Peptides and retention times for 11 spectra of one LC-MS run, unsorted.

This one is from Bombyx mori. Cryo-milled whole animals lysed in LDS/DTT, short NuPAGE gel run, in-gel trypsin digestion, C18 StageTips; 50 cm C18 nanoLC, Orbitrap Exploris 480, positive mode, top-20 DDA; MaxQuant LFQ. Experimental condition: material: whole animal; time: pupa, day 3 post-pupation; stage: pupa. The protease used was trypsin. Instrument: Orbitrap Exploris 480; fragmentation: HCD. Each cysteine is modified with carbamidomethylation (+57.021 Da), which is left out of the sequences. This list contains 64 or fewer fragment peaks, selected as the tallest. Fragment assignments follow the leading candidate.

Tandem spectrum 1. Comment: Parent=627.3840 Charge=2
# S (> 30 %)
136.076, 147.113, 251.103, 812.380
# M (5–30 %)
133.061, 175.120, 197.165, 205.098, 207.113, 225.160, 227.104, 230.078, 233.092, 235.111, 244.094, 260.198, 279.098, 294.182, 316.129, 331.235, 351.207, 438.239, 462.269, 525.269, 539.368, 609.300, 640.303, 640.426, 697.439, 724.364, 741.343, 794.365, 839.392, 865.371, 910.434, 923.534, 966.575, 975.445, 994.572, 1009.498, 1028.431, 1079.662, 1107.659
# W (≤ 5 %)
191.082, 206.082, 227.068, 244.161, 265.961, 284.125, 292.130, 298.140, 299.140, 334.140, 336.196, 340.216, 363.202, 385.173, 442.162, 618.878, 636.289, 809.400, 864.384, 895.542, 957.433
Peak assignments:
m/z 147.11: y1
m/z 994.57: b10
m/z 923.53: b9
m/z 697.44: b7
m/z 1079.66: a11
m/z 1107.66: b11
m/z 260.20: y2
m/z 539.37: b5
m/z 462.27: b9++
m/z 966.58: a10
m/z 331.24: y3
m/z 895.54: a9
m/z 340.22: b7-H2O++
m/z 298.14: internal-PEA
m/z 385.17: internal-TGPE
m/z 284.13: internal-GPE
Putative IDs: {"RIVAVTGPEAIK": "high, 99%"}
Likely co-fragmented peptide: DYYATDSSGFK, charge 2, m/z 627.27; its peaks: b2 279.10, y2 294.18, y4 438.24, b3 442.16, y5 525.27, y7 741.34, y8 812.38, y9 975.45
RT: 51.6 min

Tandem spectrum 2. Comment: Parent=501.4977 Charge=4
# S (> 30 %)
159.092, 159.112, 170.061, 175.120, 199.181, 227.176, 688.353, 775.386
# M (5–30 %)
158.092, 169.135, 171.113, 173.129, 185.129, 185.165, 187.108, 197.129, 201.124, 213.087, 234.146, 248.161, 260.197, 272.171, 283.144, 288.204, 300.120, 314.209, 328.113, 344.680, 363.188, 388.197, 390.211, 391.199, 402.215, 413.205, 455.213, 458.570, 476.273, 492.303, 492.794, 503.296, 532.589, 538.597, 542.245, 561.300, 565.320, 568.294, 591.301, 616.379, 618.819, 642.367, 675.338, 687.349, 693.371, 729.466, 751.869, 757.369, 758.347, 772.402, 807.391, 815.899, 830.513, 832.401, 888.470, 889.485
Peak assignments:
m/z 159.09: imm. W
m/z 175.12: y1
m/z 618.82: y9++
m/z 815.90: y12++
m/z 687.35: y10++
m/z 751.87: y11++
m/z 807.39: y12-NH3++
m/z 568.29: y8++
m/z 391.20: b9+++
m/z 158.09: y1-NH3
m/z 458.57: y10+++
Putative IDs: {"WSVQEHTFRPPYYHR": "high, 99%"}
RT: 58.4 min

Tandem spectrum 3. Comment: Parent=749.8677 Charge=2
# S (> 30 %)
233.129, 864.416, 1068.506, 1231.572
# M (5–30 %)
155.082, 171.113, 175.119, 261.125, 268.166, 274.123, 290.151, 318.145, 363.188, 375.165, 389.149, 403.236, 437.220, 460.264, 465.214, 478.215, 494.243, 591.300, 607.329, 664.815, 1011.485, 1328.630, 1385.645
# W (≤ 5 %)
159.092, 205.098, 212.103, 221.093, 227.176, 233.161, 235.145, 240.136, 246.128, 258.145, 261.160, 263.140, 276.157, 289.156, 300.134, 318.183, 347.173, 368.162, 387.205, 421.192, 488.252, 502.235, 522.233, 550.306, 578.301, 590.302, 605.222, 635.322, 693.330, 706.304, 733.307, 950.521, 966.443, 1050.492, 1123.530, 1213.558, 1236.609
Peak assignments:
m/z 1068.51: y9
m/z 233.13: internal-PY-CO
m/z 1231.57: y10
m/z 864.42: y7
m/z 1011.49: y8
m/z 155.08: internal-GP
m/z 363.19: y3
m/z 478.22: y4
m/z 318.15: internal-GPY
m/z 261.13: internal-PY
m/z 591.30: y5
m/z 664.82: y11++
m/z 268.17: b3
m/z 1385.65: y12
m/z 389.15: internal-CLD
m/z 274.12: internal-LC
m/z 171.11: b2
m/z 465.21: internal-PYGF
m/z 375.17: internal-GPYG
m/z 1328.63: y11
m/z 607.33: a6
m/z 258.15: y2-H2O
m/z 635.32: b6
m/z 693.33: y12++
m/z 1050.49: y9-H2O
m/z 502.24: internal-LCLD
m/z 276.16: y2
m/z 387.21: internal-LCL
m/z 368.16: internal-YGF
m/z 246.13: internal-LC-CO
m/z 578.30: internal-PYGFL
m/z 421.19: internal-FLC
m/z 261.16: internal-FL
m/z 318.18: internal-GFL
m/z 488.25: b5
m/z 1213.56: y10-H2O
m/z 205.10: internal-GF
m/z 221.09: internal-YG
Putative IDs: {"LGPYGFLCLDSEK": "high, 99%"}
RT: 101.0 min

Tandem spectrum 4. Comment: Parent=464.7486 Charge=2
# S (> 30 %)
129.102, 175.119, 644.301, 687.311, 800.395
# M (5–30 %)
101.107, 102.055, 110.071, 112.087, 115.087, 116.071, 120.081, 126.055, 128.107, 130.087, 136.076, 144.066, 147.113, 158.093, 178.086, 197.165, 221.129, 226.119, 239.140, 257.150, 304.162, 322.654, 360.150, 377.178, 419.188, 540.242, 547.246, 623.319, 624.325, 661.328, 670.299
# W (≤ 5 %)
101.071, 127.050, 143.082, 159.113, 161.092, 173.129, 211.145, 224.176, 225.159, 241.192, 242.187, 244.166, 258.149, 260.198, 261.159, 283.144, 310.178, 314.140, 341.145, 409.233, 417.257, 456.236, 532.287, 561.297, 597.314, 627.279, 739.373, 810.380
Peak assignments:
m/z 687.31: y5
m/z 800.40: y6
m/z 175.12: y1
m/z 136.08: imm. Y
m/z 540.24: y4
m/z 120.08: imm. F
m/z 101.11: a1
m/z 158.09: y1-NH3
m/z 377.18: y3
m/z 112.09: imm. R-NH3
m/z 360.15: y3-NH3
m/z 242.19: b2
m/z 224.18: b2-H2O
m/z 456.24: p-NH3++
m/z 225.16: b2-NH3
Putative IDs: {"KLFYSDR": "high, 99%"}
RT: 38.7 min

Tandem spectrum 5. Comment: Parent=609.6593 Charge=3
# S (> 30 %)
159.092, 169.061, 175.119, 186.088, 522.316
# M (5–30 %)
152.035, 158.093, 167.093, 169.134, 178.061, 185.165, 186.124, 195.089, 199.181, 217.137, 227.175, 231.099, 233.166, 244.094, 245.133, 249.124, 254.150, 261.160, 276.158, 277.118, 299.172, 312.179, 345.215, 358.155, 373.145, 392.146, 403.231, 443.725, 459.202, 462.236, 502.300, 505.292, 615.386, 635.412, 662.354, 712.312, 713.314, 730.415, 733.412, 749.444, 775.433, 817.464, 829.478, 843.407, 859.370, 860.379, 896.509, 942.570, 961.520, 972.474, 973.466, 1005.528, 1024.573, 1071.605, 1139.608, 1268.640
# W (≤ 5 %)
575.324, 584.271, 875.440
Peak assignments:
m/z 522.32: y4
m/z 186.09: b2
m/z 175.12: y1
m/z 169.06: b2-NH3
m/z 299.17: b3
m/z 749.44: y6
m/z 896.51: y7
m/z 312.18: y2
m/z 1139.61: y9
m/z 233.17: internal-LF-CO
m/z 1024.57: y8
m/z 199.18: internal-LL-CO
m/z 227.18: internal-LL
m/z 277.12: internal-FE
m/z 249.12: internal-FE-CO
m/z 261.16: internal-LF
m/z 1268.64: y10
m/z 244.09: internal-DQ
m/z 502.30: internal-QLLF
m/z 392.15: internal-FED
m/z 158.09: a2
m/z 505.29: y4-NH3
Putative IDs: {"GQLLFEDQFNIPIHR": "high, 99%"}
Likely co-fragmented peptide: EEWISLWEK, charge 2, m/z 610.30; its peaks: y2 276.16, y3 462.24, y4 575.32, y5 662.35, y6 775.43, y7 961.52
RT: 100.4 min

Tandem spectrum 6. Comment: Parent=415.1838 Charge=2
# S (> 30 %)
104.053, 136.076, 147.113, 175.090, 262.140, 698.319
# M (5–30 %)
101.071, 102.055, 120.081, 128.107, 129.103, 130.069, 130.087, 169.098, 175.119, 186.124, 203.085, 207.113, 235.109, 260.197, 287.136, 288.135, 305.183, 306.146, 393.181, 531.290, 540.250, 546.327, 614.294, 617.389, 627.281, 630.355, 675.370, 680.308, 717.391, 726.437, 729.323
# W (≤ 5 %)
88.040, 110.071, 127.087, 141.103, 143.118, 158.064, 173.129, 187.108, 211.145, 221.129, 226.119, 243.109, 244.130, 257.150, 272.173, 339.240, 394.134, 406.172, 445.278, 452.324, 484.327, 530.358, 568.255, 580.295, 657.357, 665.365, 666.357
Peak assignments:
m/z 104.05: imm. M
m/z 175.09: a2
m/z 698.32: y6
m/z 147.11: y1
m/z 262.14: y2
m/z 627.28: y5
m/z 129.10: y1-H2O
m/z 120.08: imm. F
m/z 393.18: y3
m/z 130.09: y1-NH3
m/z 288.14: internal-ASF-H2O
m/z 207.11: internal-SF-CO
m/z 235.11: internal-SF
m/z 203.09: b2
m/z 540.25: y4
m/z 306.15: internal-ASF
m/z 680.31: y6-H2O
m/z 88.04: imm. D
m/z 244.13: y2-H2O
Putative IDs: {"MASFMDK": "high, 99%"}
RT: 48.3 min

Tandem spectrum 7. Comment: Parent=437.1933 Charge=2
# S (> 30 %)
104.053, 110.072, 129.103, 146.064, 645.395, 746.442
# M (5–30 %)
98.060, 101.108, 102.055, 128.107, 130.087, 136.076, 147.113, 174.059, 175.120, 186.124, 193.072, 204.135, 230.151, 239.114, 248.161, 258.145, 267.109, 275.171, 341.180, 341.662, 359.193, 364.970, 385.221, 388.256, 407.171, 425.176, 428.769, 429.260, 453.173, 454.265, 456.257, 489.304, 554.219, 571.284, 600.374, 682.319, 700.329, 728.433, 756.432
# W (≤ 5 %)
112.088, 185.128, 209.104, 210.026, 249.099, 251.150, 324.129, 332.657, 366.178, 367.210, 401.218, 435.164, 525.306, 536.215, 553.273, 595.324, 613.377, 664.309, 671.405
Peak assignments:
m/z 129.10: y1-H2O
m/z 146.06: a1
m/z 104.05: imm. M
m/z 110.07: imm. H
m/z 700.33: y6
m/z 147.11: y1
m/z 102.06: imm. E
m/z 174.06: b1
m/z 130.09: y1-NH3
m/z 682.32: y6-H2O
m/z 341.66: y6-H2O++
m/z 571.28: y5
m/z 456.26: y4
m/z 248.16: y2
m/z 101.11: imm. K
m/z 230.15: y2-H2O
m/z 385.22: y3
m/z 453.17: internal-EDAH
m/z 425.18: internal-DAHT
m/z 553.27: y5-H2O
m/z 324.13: internal-DAH
m/z 367.21: y3-H2O
Putative IDs: {"(ac)-MEDAHTK": "high, 99%"}
Likely co-fragmented peptide: KTGVTIAGK, charge 2, m/z 437.77; its peaks: y2 204.14, y3 275.17, y4 388.26, y5 489.30, b6 600.37, y7 645.40, b7 671.41, b8 728.43, y8 746.44
RT: 25.3 min

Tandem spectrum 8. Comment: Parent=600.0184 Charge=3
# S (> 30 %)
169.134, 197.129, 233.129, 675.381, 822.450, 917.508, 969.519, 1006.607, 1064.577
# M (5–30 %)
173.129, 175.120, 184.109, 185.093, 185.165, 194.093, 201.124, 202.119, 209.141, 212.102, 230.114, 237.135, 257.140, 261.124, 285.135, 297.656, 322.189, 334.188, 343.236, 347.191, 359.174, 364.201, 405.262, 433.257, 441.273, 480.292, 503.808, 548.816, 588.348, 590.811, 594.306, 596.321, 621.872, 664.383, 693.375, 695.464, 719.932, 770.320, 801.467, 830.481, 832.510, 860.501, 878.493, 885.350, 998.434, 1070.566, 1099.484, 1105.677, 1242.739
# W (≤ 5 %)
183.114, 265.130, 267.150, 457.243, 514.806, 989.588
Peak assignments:
m/z 1006.61: y9
m/z 169.13: a2
m/z 197.13: b2
m/z 719.93: y13++
m/z 334.19: internal-PVH
m/z 433.26: internal-PVHV
m/z 480.29: y13+++
m/z 1105.68: y10
m/z 621.87: y11++
m/z 503.81: y9++
m/z 693.38: b6
m/z 801.47: y14++
m/z 594.31: internal-PYPVH
m/z 347.19: b6++
m/z 1242.74: y11
m/z 695.46: y6
m/z 664.38: internal-PVDRPV
m/z 343.24: y3
m/z 457.24: b4
m/z 989.59: y9-NH3
Putative IDs: {"VPYPVHVPVDRPVPVK": "high, 99%"}
RT: 68.7 min

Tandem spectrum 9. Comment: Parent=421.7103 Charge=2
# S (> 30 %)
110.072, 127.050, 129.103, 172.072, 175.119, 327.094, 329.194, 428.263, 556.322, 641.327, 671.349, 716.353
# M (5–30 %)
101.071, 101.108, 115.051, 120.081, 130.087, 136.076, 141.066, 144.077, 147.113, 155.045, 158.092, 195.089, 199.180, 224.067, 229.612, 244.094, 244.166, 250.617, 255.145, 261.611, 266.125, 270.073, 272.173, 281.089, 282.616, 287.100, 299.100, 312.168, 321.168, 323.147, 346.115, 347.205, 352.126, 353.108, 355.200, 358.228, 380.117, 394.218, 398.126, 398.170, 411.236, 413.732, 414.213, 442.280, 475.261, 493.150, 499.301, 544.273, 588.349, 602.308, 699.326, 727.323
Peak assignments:
m/z 428.26: y4
m/z 329.19: y3
m/z 556.32: y6
m/z 671.35: y7
m/z 172.07: b2
m/z 175.12: y1
m/z 327.09: b4-NH3
m/z 155.05: b2-NH3
m/z 499.30: y5
m/z 255.15: y2-NH3
m/z 272.17: y2
m/z 312.17: y3-NH3
m/z 270.07: b3-NH3
m/z 158.09: y1-NH3
m/z 287.10: b3
m/z 144.08: a2
m/z 411.24: y4-NH3
m/z 244.09: internal-DGA
Putative IDs: {"GNDGAVGPR": "high, 99%"}
RT: 20.8 min

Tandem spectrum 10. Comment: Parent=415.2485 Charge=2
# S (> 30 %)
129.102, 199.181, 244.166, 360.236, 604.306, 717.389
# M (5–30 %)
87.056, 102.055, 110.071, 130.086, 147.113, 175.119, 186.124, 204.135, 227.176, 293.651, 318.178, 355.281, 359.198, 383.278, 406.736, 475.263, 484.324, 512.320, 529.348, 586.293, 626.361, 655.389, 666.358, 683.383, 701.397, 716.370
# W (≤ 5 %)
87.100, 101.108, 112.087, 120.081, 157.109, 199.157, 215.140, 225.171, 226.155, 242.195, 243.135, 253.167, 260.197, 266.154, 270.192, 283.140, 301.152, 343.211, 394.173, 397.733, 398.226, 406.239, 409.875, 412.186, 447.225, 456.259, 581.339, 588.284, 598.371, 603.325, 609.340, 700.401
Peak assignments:
m/z 129.10: y1-H2O
m/z 406.74: p-NH3++
m/z 512.32: b4
m/z 147.11: y1
m/z 204.14: y2
m/z 683.38: b6
m/z 130.09: y1-NH3
m/z 383.28: b3
m/z 626.36: b5
m/z 655.39: a6
m/z 186.12: y2-H2O
m/z 355.28: a3
m/z 666.36: b6-NH3
m/z 318.18: y3
m/z 484.32: a4
m/z 87.06: imm. N
m/z 102.06: imm. E
m/z 270.19: b2
m/z 101.11: imm. K
m/z 301.15: y3-NH3
m/z 112.09: imm. R-NH3
m/z 242.20: a2
m/z 406.24: p-H2O++
m/z 609.34: b5-NH3
m/z 598.37: a5
m/z 253.17: b2-NH3
m/z 447.23: y4
Putative IDs: {"RLIENGK": "high, 98%"}
RT: 19.7 min

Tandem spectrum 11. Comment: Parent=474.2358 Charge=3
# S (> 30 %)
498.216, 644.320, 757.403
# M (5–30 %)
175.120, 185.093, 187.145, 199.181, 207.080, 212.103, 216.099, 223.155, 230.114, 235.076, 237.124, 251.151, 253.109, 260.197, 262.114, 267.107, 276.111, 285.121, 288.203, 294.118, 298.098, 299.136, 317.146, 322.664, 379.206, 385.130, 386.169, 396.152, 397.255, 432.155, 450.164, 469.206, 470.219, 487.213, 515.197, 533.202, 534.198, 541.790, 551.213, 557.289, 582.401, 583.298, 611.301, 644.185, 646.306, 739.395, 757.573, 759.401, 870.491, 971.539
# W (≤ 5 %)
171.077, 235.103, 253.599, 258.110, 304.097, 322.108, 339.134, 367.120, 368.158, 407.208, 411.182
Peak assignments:
m/z 644.32: y5
m/z 757.40: y6
m/z 498.22: internal-LSCH
m/z 385.13: internal-SCH
m/z 533.20: b5-H2O
m/z 557.29: y4
m/z 235.08: b2
m/z 397.26: y3
m/z 870.49: y7
m/z 551.21: b5
m/z 322.66: y5++
m/z 487.21: b5-CH4SO
m/z 251.15: internal-HL
m/z 298.10: internal-CH
m/z 971.54: y8
m/z 386.17: b4-CH4SO
m/z 379.21: y6++
m/z 207.08: a2
m/z 260.20: y2
m/z 450.16: b4
m/z 432.16: b4-H2O
m/z 216.10: internal-SQ
m/z 739.40: y6-H2O
m/z 230.11: internal-QT
m/z 223.16: internal-HL-CO
m/z 299.14: internal-SQT-H2O
m/z 317.15: internal-SQT
m/z 541.79: y9-NH3++
m/z 212.10: internal-QT-H2O
m/z 304.10: b3-H2O
m/z 411.18: internal-CHL
m/z 367.12: internal-SCH-H2O
m/z 322.11: b3
m/z 171.08: b2-CH4SO
m/z 258.11: b3-CH4SO
Putative IDs: {"M(ox)SSQTLLSCHLK": "high, 99%"}
RT: 49.5 min